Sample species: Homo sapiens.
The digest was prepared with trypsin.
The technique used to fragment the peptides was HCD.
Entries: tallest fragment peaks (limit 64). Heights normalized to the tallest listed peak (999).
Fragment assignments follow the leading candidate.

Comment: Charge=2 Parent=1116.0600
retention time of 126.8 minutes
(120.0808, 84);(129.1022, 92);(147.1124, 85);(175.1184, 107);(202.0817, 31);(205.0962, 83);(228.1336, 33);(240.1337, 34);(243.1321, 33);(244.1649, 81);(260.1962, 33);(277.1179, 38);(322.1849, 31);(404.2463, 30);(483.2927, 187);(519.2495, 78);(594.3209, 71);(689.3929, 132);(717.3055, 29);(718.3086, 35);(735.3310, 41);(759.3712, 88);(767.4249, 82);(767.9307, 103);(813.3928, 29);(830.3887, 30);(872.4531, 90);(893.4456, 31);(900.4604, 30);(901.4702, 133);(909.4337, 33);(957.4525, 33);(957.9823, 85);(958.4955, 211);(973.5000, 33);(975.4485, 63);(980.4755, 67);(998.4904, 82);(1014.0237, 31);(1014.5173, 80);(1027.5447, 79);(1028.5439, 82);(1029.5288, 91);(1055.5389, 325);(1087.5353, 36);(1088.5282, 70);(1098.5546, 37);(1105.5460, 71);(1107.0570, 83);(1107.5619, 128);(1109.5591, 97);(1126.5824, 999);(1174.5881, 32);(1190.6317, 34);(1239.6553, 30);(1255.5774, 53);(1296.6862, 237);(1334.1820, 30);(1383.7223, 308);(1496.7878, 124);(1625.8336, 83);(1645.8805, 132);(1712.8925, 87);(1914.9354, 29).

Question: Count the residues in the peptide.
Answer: It contains 22 residues.

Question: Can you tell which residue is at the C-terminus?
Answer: Lysine [K].

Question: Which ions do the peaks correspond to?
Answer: y1 147.1124, y2 260.1962, y4 404.2463, y6 689.3929, y8 901.4702, y9 958.4955, y10 1029.5288, y11 1126.5824, y12 1239.6553, y13 1296.6862, y14 1383.7223, y15 1496.7878, y16 1625.8336, y17 1712.8925, y18 2+ 900.4604, y20 2+ 1014.0237, b2 205.0962, b5 519.2495, b7 735.3310, b11 1105.5460, y1-H2O 129.1022, y11-NH3 1109.5591, b7-NH3 718.3086, b8-H2O 830.3887, b10-NH3 975.4485, b11-H2O 1087.5353, b11-NH3 1088.5282, prec-H2O 2+ 1107.0570, prec-NH3 2+ 1107.5619, NS internal 202.0817, LN internal 228.1336, EL internal 243.1321, immonium F 120.0808

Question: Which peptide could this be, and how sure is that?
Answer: GFLNSSELSGLPAGPDREGSLK, high, 99%